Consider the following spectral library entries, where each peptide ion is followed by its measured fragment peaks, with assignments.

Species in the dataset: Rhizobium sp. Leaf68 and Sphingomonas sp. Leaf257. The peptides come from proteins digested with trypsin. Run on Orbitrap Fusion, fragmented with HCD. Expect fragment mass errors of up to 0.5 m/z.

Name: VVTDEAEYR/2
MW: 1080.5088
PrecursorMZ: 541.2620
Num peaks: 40
120.09 23
129.06 5
171.14 100 a2
172.09 5
175.10 11 y1
189.06 8
199.15 27 b2
217.14 6
226.18 18
242.06 16
243.06 5
244.12 9
338.11 13 y2
340.10 8
402.96 9
411.53 79
429.14 8
442.23 6 y7^2+
447.06 18
467.29 5 y3
468.26 6
482.34 42
483.32 18
496.91 6
532.27 11 prec-H2O^2+
538.25 12 y4
590.40 8
596.42 25
597.40 11
667.29 20 y5
705.31 11
724.51 6
725.45 6
782.36 11 y6
806.40 14
821.48 30
822.51 22
883.44 75 y7
884.51 12 y7 isotope
893.41 8
Certainty: near certain, 99%

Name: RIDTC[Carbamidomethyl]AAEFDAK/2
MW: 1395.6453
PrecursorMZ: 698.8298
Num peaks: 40
120.05 33 imm(F)
129.06 68 a1 or y1-H2O
130.11 26
147.12 57 y1
173.06 76
175.13 16
200.14 16 y2-H2O
201.12 32 y2-NH3
218.21 100 y2
313.57 12
333.12 13 y3
385.22 42 b3
394.89 15 b7^2+
444.38 17
459.17 15 b8^2+
462.29 14 y4-H2O
480.24 26 y4
548.21 15
563.32 17
572.40 13
592.94 12
639.34 13
653.83 14
659.00 12
668.37 37
669.41 14
677.86 21
681.39 29
690.01 57 prec-H2O^2+
690.94 16
717.30 36 b6
732.37 25
788.35 35 b7
865.55 18
889.10 18
906.80 14
915.25 21
917.45 76 b8
947.35 16
1179.52 30 b10
Certainty: near certain, 99%

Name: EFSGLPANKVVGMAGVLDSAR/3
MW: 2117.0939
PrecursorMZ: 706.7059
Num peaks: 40
120.07 13 imm(F)
129.15 31
231.13 17
243.13 14
249.14 44 a2
259.09 12 b2-H2O
283.18 16
328.15 15
333.21 31 y3
346.16 12 b3-H2O
385.15 28
403.22 33 b4-H2O
411.29 41
448.25 24 y4
488.23 14
492.29 16
506.22 17
510.28 23
516.31 14 b5-H2O
534.28 15 b5
561.29 52 y5
585.97 18 y18^3+
609.42 26
660.34 14 y6
666.44 16
709.09 12 y14^2+
717.42 83 y7
718.40 25 y7 isotope
788.45 38 y8
789.42 18 y8 isotope
793.14 100 y16^2+
794.04 17
797.44 13
921.76 34 y19^2+
976.52 47 y10
977.48 20 y10 isotope
1042.63 16
1043.59 11
1075.60 38 y11
1076.65 16 y11 isotope
Certainty: near certain, 99%

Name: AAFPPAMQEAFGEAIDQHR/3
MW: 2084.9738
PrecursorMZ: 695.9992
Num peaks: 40
120.11 88 imm(F)
143.06 6 b2
175.08 9 y1
187.12 8
217.11 9
245.10 13
290.16 7 b3
312.18 7 y2
334.66 11 y5^2+
370.29 11 y6^2+
399.21 11
440.24 19 y3
463.38 8 y8^2+ or b9-H2O^2+
525.33 6
546.28 6
555.27 31 y4 or b6
556.34 7
567.38 13 y15^3+
599.85 73 y16^3+
654.36 7
668.37 21 y5
669.42 7 y5 isotope
714.60 17
725.34 18
739.42 18 y6
740.37 7 y6 isotope
766.35 6
802.02 7 y14^2+
844.54 6
850.63 41 y15^2+
851.44 10
868.46 7 y7
872.47 12
890.18 6
899.15 100 y16^2+
900.01 22
925.51 19 y8
926.45 6
940.54 7
1058.53 7
Certainty: near certain, 99%

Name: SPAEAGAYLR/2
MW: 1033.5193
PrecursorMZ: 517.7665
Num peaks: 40
141.06 10
157.12 41 a2
169.11 15
171.16 16
173.04 12
175.06 17 y1
185.10 45 b2
189.05 15
201.17 10
217.06 41
232.11 20
238.14 13 b3-H2O
245.07 9
256.10 40 b3
298.13 22
328.15 12
346.11 25
361.11 11
385.19 16 b4
451.29 9 y3
459.19 10
462.21 48
463.19 18
465.46 11
474.43 47 y9^2+
522.39 9 y4
575.36 46
576.32 28
579.37 75 y5
580.38 11 y5 isotope
650.35 100 y6
651.29 18 y6 isotope
688.40 20
689.37 15
779.44 60 y7
780.29 13 y7 isotope
817.47 13
818.43 16
850.51 67 y8
851.56 11 y8 isotope
Certainty: near certain, 99%